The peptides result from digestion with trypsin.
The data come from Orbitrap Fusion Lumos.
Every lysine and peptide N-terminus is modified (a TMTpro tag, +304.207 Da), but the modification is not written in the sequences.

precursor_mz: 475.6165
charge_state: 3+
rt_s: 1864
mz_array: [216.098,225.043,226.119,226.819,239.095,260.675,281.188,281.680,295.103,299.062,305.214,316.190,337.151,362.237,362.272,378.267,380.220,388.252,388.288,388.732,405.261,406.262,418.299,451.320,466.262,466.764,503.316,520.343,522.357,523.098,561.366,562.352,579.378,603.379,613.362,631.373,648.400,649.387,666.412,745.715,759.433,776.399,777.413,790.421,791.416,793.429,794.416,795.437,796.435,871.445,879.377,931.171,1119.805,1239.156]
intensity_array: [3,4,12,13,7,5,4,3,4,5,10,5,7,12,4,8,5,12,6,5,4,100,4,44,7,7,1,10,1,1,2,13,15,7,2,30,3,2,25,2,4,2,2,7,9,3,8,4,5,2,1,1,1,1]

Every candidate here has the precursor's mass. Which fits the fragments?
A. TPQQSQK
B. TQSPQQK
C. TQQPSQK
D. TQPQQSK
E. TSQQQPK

Answer: A
Compare the matched b and y ions: 7 for A, 3 for B, 5 for C, 5 for D and 2 for E.

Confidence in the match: 99%
Peak labels: 451.320 = y1, 579.378 = y2, 666.412 = y3, 406.262 = b1, 503.316 = b2, 631.373 = b3, 759.433 = b4, 561.366 = y2-H2O, 562.352 = y2-NH3, 281.680 = y2-NH3 2+, 648.400 = y3-H2O, 649.387 = y3-NH3, 388.732 = y4-H2O 2+, 613.362 = b3-H2O, 378.267 = a1, 603.379 = a3, 216.098 = int(QS), 226.119 = int(PQ), 305.214 = cleaved tag